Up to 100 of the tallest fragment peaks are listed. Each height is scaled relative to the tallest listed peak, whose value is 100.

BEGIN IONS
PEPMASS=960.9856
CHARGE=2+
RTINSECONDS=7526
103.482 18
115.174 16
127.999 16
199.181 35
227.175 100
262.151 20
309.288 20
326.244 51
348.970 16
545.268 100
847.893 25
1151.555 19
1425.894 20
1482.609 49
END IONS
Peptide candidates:
#1 LLVISEDEDSFKPGESR [0.90]
Molecular formula: C83H133N21O31; Precursor error: +4.7 ppm; Neutral mass: 1919.957 Da; Residues the ladder does not order: I4-K12, P13-E15, S16-R17
Interpreted peaks:
262.15	y2 +SR
545.27	y5 +PGE
847.89	y15++
227.18	b2 +LL
326.24	b3 +V
199.18	a2

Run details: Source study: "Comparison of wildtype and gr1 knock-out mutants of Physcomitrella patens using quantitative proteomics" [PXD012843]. The sample was taken from Physcomitrium patens. Sample details: material: protonema; treatment: high light; time: 1 h; mixed genotypes: wild type background (plastid roGFP2 sensor line) and gr1 knockout. The digesting enzyme was trypsin. MS instrument: Q Exactive | fragmentation: HCD.